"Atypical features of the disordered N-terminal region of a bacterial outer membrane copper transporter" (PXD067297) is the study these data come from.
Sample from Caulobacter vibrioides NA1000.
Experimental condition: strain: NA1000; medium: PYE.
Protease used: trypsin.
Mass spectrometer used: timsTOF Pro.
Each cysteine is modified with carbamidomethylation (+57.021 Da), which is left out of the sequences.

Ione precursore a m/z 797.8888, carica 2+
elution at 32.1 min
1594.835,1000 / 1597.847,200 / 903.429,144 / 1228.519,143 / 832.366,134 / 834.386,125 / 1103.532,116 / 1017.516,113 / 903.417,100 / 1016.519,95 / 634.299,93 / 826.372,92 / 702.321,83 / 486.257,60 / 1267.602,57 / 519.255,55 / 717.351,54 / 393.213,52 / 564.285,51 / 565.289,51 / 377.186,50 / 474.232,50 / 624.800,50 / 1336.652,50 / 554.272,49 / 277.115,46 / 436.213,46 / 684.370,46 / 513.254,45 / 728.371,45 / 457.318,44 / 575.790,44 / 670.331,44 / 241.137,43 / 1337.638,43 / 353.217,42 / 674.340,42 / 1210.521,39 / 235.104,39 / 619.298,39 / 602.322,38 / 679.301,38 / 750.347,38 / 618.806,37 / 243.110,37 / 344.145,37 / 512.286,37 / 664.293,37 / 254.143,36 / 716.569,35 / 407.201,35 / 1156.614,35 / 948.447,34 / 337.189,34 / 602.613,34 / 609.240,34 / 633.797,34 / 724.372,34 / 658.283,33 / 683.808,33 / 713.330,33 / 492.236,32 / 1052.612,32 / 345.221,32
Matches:
1) ASVAYSLADDDAALGR, 99%
PTMs: none
Elemental formula: C67H107N19O26
Calculated mass: 1593.7635 Da
Mass error: -0.3 ppm
Explained intensity: 20%
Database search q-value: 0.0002
From protein: Endoglucanase H (CCNA_02137, A0A0H3C9N9)
Position in protein: 873-888
Species: Caulobacter vibrioides
Precursor neutral mass: 1593.763 Da
Residues the ladder does not order: A1-V3, D11-A13, L14-R16
Annotation: y8 (832.366); y11 (1103.532); y10+i (1017.516); y9 (903.417); y10 (1016.519); y7 (717.351); b5-H2O (474.232); y12-H2O^2 (624.800); y13 (1337.638); b7-H2O (674.340); y6 (602.322); y12^2 (633.797); b5 (492.236); y3 (345.221)